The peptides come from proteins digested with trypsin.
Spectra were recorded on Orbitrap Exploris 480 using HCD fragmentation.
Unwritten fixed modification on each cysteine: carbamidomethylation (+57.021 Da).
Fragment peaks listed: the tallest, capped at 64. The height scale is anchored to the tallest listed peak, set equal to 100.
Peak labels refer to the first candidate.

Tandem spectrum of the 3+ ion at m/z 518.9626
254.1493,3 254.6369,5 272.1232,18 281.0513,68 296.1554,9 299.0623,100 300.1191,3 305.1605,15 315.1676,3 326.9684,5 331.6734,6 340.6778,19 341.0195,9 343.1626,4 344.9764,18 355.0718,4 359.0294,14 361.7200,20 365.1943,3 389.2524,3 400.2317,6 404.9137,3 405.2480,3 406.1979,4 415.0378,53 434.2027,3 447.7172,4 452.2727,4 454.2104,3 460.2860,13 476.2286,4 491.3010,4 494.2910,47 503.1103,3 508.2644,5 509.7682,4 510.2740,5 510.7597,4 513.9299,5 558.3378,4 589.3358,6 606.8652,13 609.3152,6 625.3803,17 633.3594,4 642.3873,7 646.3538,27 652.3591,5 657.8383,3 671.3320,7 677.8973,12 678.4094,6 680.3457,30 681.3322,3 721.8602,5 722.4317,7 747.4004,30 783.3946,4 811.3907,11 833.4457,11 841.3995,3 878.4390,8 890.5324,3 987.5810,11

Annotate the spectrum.
b3: 272.12
a4: 315.17
b4: 343.16
y6++: 361.72
y3: 400.23
y13+++: 452.27
int PKPPA: 491.30
y9++: 494.29
y10++: 558.34
y11++: 606.87
y5: 625.38
y12++: 642.39
y13++: 677.90
y6: 722.43
b9: 833.45
y8: 890.53
y9: 987.58

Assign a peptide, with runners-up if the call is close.
1) AEAAPKPPAPPKPQR (99%)
Probably mixed in: VRHDTAMTGEATLR, 3+, precursor 519.93. Ions: y3 389.25, y4 460.29, b4 508.26, y5 589.34, b5 609.32, y6 646.35, b6 680.35, y7 747.40, b7 811.39, y8 878.44